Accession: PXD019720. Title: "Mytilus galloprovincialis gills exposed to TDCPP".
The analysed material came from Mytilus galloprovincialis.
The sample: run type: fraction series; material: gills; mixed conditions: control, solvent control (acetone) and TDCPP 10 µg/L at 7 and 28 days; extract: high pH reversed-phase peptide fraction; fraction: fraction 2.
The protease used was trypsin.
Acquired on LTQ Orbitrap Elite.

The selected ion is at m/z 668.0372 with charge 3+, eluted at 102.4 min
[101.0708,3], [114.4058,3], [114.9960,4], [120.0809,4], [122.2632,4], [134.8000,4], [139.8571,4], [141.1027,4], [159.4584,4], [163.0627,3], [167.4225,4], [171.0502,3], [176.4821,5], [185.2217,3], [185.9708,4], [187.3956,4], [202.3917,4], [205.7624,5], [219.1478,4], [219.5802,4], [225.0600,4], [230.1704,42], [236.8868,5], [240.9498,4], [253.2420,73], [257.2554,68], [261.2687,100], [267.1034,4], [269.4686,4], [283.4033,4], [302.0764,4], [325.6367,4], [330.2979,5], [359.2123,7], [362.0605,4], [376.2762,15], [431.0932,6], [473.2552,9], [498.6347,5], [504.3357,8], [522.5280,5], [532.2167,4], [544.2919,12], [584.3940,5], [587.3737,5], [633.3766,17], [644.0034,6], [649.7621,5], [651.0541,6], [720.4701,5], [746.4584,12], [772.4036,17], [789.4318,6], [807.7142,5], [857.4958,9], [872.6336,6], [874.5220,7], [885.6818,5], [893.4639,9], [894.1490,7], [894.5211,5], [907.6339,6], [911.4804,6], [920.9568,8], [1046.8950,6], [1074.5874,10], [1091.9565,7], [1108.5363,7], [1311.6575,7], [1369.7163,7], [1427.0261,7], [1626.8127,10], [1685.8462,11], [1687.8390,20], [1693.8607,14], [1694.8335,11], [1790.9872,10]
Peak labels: cleaved tag = 230.17, b5 = 772.40, y3 = 633.38, y1 = 376.28, y4 = 746.46, b3 = 544.29, y7 = 1074.59, b12 = 1626.81, b2 = 473.26, y5-NH3 = 857.50, y2 = 504.34, y5 = 874.52, b1 = 359.21, b10 = 1369.72, b6-NH3 = 911.48, immonium Q = 101.07
Peptide: (+229.16)-ENALDRAEQLEQK(+229.16) (confidence 99%)
Chemical formula: C79[13C]8H146N22[15N]2O29; Calculated monoisotopic mass: 2001.0897 Da; Error: +0.1 ppm; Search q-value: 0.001